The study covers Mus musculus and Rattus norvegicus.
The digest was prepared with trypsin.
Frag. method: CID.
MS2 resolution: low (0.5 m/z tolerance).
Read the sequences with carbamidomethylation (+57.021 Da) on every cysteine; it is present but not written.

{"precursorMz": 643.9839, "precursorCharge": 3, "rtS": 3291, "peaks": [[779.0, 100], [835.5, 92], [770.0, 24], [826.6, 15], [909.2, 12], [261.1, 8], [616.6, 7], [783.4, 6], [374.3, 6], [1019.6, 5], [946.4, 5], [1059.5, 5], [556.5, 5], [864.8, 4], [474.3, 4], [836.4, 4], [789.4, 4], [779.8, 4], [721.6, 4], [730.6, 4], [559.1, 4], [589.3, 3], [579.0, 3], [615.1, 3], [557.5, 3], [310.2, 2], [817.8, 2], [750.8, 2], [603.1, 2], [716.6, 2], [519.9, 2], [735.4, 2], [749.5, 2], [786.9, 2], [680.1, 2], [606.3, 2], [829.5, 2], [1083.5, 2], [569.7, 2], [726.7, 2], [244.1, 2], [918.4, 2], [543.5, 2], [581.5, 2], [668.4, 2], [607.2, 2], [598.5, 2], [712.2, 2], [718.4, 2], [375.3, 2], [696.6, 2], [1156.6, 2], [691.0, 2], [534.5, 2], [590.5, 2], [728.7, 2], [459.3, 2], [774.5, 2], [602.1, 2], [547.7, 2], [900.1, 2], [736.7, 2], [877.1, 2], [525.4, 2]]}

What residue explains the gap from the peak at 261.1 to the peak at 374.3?
The spacing of 113.2 matches leucine or isoleucine (L/I), whose residue mass is 113.1.

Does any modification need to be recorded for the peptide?
Yes, the peptide is modified: oxidation on M2.

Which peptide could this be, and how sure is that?
1. IM[+15.9949]LPTAMHTEAEDVSLR [confident]

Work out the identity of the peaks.
261.1 [b2], 374.3 [b3], 474.3 [y4], 579.0 [y10^2], 589.3 [y5], 680.1 [y12^2], 730.6 [y13^2], 779.0 [y14^2], 789.4 [y7], 826.6 [y15-H2O^2], 835.5 [y15^2], 909.2 [y16^2], 918.4 [y8], 1019.6 [y9], 1156.6 [y10]

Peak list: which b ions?
b2 and b3.

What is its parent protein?
Neurexin-2 (Nrxn2, E9Q7X7, Mus musculus), residues 743 to 759 (other genes whose proteins hold it: 1).

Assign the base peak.
The ion at m/z 779.0 is y14^2, corresponding to the last 14 residues (PTAMHTEAEDVSLR), charge 2+.